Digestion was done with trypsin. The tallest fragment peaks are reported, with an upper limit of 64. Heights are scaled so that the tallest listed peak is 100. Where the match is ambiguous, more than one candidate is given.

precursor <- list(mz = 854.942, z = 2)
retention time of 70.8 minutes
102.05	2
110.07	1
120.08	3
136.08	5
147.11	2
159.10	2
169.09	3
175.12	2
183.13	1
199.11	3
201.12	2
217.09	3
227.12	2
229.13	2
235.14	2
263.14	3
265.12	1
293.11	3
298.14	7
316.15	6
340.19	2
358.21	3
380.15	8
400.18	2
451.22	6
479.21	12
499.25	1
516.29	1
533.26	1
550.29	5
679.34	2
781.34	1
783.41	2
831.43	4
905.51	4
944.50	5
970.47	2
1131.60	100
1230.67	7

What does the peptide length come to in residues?
It contains 14 residues.

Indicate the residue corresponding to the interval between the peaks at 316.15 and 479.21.
The gap amounts to 163.06; the matching residue is tyrosine (Y) at residue mass 163.06.

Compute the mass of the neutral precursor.
1707.869 Da, i.e. (m/z − 1.00728) × 2.

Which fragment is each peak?
1131.60	y(9)
479.21	b(4)
380.15	int SEY
298.14	b(3)-H2O
1230.67	y(10)
316.15	b(3)
451.22	a(4)
136.08	Y immonium
905.51	y(7)
169.09	b(2)-H2O
120.08	F immonium
263.14	int YV
293.11	int EY
679.34	y(5)
102.05	E immonium
175.12	y(1)
235.14	int YV-CO
340.19	int PEI
265.12	int EY-CO

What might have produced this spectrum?
VSEYVPEIIEFVER
Confidence in the match: near certain, 99%

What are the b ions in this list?
b3 and b4.

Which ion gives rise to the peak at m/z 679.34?
m/z 679.34 is identified as y(5), representing the last 5 residues (EFVER), charge 1+.